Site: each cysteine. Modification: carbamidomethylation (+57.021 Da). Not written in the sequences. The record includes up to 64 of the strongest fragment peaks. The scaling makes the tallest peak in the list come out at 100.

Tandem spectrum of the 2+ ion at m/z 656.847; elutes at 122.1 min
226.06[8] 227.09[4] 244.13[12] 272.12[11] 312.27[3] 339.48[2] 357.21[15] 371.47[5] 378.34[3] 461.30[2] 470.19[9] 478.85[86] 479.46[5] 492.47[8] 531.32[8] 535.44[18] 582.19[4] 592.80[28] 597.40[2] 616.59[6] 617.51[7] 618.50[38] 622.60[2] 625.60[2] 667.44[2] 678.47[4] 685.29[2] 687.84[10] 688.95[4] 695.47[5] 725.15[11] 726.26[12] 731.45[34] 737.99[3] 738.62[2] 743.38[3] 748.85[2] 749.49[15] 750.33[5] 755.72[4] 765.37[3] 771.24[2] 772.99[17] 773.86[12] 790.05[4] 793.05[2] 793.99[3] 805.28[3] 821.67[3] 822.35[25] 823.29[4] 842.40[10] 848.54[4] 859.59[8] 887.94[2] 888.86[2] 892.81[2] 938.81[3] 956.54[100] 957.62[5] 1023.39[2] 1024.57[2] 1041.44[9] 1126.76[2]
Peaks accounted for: 226.06 b2-H2O, 244.13 b2, 272.12 y2, 357.21 b3, 478.85 y8^2+, 531.32 y4, 535.44 y9^2+, 618.50 y5, 667.44 a6, 678.47 b6-NH3, 695.47 b6, 731.45 y6, 765.37 b7-NH3, 842.40 y7-NH3, 859.59 y7, 956.54 y8, 957.62 y8 M+1, 1024.57 b9-NH3, 1041.44 b9, 1126.76 y10
Match: WGLPQISCVPR 0.99
Chemical formula: C59H93N17O15S
Calculated mass: 1311.6758 Da
Cleavages seen: 8 of 10
Organism: Bos taurus

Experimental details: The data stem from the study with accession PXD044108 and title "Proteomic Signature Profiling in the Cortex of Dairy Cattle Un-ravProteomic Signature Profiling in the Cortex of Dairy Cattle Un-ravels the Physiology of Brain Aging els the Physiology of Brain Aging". Material from Bos taurus was analysed. Conditions of this sample: material: brain cortex; health: healthy; treatment: adult (7-12 years). Digestion: trypsin. Instrument: LTQ Orbitrap (fragmentation by CID). Fragment m/z values are accurate only to about 0.5.